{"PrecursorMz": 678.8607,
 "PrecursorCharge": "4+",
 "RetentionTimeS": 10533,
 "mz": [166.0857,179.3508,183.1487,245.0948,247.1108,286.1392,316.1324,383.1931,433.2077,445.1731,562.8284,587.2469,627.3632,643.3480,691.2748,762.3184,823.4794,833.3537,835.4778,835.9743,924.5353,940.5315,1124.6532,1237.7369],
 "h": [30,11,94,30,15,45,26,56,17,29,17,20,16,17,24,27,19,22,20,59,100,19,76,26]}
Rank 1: VM[Oxidation]PM[Oxidation]AEAAPLGDLFITVTGNKHVIR (0.90)
Error: -0.1 ppm | Share of listed intensity explained: 76% | Backbone bonds with an ion: 9 of 24 | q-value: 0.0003
Assignments: 245.0948 (internal M[Oxidation]P); 247.1108 (b2); 286.1392 (internal LGD); 316.1324 (internal PM[Oxidation]A); 383.1931 (internal PLGD); 433.2077 (internal GDLF); 445.1731 (internal PM[Oxidation]AE); 562.8284 (y10^2); 587.2469 (internal PM[Oxidation]AEAA); 627.3632 (y17^3); 643.3480 (internal PLGDLF); 691.2748 (b6); 762.3184 (b7); 823.4794 (y7); 833.3537 (b8); 835.4778 (y15^2); 924.5353 (y8); 940.5315 (y17^2); 1124.6532 (y10); 1237.7369 (y11)

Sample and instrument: Experimental condition: organism: Trichodesmium; material: colonies of mixed morphology; setting: open ocean surface, subtropical Atlantic; extract: SDS protein extract, tryptic digest. The protease here was trypsin. Acquired on Q Exactive HF.